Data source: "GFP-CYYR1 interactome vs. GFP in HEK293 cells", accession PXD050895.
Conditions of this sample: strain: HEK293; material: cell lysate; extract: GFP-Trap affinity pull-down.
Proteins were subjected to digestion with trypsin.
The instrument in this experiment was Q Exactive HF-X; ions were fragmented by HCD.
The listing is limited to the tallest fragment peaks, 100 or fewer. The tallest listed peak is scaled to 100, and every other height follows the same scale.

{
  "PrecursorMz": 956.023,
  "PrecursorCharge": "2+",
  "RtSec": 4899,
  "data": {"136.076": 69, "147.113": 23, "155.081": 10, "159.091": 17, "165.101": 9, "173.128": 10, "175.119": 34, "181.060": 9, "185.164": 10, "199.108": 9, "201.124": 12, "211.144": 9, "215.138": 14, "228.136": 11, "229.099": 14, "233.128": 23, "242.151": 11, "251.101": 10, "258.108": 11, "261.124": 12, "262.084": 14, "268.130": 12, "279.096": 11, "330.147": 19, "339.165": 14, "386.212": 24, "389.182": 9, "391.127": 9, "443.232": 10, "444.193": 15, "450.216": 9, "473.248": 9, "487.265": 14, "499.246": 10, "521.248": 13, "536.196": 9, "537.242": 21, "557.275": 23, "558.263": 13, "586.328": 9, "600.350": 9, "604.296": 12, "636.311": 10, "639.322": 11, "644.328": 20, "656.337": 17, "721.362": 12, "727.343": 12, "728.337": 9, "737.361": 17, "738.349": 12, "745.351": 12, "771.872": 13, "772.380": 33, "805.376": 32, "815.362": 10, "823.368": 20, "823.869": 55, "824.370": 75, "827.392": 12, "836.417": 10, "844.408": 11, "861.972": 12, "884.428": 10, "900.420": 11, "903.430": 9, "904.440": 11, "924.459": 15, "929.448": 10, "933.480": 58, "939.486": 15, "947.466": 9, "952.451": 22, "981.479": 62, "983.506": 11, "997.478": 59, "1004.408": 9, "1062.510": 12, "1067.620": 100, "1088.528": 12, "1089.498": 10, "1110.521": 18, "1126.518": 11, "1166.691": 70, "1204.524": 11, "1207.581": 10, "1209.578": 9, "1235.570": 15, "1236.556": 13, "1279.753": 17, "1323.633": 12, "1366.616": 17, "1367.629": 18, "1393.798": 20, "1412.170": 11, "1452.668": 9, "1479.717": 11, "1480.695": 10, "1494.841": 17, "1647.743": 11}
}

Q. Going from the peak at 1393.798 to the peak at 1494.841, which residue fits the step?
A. The gap is 101.043, which matches threonine (T), residue mass 101.048.

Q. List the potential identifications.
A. TSPMTNLVLPSAVLTPNR [99%]

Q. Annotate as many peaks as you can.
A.
m/z 175.119: y1
m/z 268.130: b3-H2O
m/z 330.147: int PMT
m/z 386.212: y3
m/z 487.265: y4
m/z 557.275: int PMTNL
m/z 600.350: y5
m/z 656.337: int PMTNLV
m/z 727.343: b7-H2O
m/z 728.337: b7-NH3
m/z 745.351: b7
m/z 827.392: b8-NH3
m/z 844.408: b8
m/z 861.972: y16 2+
m/z 939.486: b9-H2O
m/z 1067.620: y10
m/z 1166.691: y11
m/z 1279.753: y12
m/z 1393.798: y13
m/z 1494.841: y14
Apparently also in the isolation window: YDEQIRFPWMLNM[Oxidation]EPYTVSGM[Oxidation]AR, 3+, precursor 956.10. Ions: b2 279.096, b4 536.196, y5 537.242, y6 636.311, y7 737.361, b6 805.376, y8 900.420, b7 952.451, y10 1126.518, b9 1235.570, b10 1366.616